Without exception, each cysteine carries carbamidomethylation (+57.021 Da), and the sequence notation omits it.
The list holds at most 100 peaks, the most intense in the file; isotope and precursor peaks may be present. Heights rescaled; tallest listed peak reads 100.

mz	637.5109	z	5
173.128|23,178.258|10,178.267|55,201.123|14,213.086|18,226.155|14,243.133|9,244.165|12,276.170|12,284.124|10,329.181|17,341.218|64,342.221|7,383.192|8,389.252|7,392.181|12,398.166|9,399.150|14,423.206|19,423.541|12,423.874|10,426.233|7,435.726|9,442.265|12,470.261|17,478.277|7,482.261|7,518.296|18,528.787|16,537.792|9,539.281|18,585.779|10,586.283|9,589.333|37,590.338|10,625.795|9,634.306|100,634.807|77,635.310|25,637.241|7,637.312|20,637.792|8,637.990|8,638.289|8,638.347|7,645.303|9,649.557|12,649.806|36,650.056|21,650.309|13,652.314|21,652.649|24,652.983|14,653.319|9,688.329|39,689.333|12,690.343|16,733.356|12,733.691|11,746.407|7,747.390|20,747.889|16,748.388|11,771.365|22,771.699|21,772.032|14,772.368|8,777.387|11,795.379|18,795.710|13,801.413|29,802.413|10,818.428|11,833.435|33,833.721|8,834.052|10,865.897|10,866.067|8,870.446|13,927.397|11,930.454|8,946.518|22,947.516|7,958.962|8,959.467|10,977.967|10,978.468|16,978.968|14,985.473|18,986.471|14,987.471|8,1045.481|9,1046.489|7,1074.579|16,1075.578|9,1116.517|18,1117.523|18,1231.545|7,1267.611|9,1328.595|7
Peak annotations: 226.16 is y2-H2O; 244.17 is y2; 276.17 is b2; 284.12 is internal-APD; 329.18 is internal-KAE; 341.22 is y3; 342.22 is y3 isotope; 389.25 is b3; 398.17 is internal-DPGQ; 399.15 is internal-PDAD; 423.21 is y11³⁺; 423.54 is y11³⁺ isotope; 423.87 is y11³⁺ 2nd isotope; 426.23 is internal-PKAE; 435.73 is y7²⁺; 442.27 is internal-KLEA; 478.28 is y4; 518.30 is b4; 585.78 is y10²⁺; 586.28 is y10²⁺ isotope; 589.33 is b5; 590.34 is b5 isotope; 625.80 is y11-NH3²⁺; 634.31 is y11²⁺; 634.81 is y11²⁺ isotope; 635.31 is y11²⁺ 2nd isotope; 652.31 is y17³⁺; 652.65 is y17³⁺ isotope; 652.98 is y17³⁺ 2nd isotope; 653.32 is y17³⁺ 3rd isotope; 688.33 is internal-PKAEFD; 689.33 is internal-PKAEFD isotope; 771.37 is y20³⁺; 771.70 is y20³⁺ isotope; 772.03 is y20³⁺ 2nd isotope; 772.37 is y20³⁺ 3rd isotope; 801.41 is b7; 802.41 is b7 isotope; 870.45 is y7; 958.96 is b17²⁺; 959.47 is b17²⁺ isotope; 977.97 is y17²⁺; 978.47 is y17²⁺ isotope; 978.97 is y17²⁺ 2nd isotope; 985.47 is y8; 986.47 is y8 isotope; 987.47 is y8 2nd isotope; 1116.52 is b10; 1117.52 is b10 isotope; 1267.61 is y11
Proposed peptide: FKLEAPDADELPKAEFDPGQDTYQHPPK - 0.99
Chemical formula: C144H211N35O47
Precursor mass error: -0.5 ppm
Explained intensity: 57%
Bonds covered: 15 of 27
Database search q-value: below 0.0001
Protein match: Aconitate hydratase, mitochondrial (ACO2, A0A2I3LLP0)
Protein positions: 489-516
Neutral mass: 3182.518 Da
Order taken from the database: F1-K2, P6-D7, D9-E10, P12-D17, G19-Q20, T22-Q24, P27-K28

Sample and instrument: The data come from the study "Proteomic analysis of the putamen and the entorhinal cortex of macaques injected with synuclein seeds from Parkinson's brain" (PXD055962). Putamen and entorhinal cortex patches lysed in RIPA; 5 µg protein short SDS-PAGE, in-gel trypsin digestion, peptide extraction; label-free LC-MS/MS on Orbitrap Fusion Lumos. Sample conditions: organism: Papio (baboon). Peptides were produced with trypsin as the protease. Setup: Orbitrap Fusion Lumos, HCD.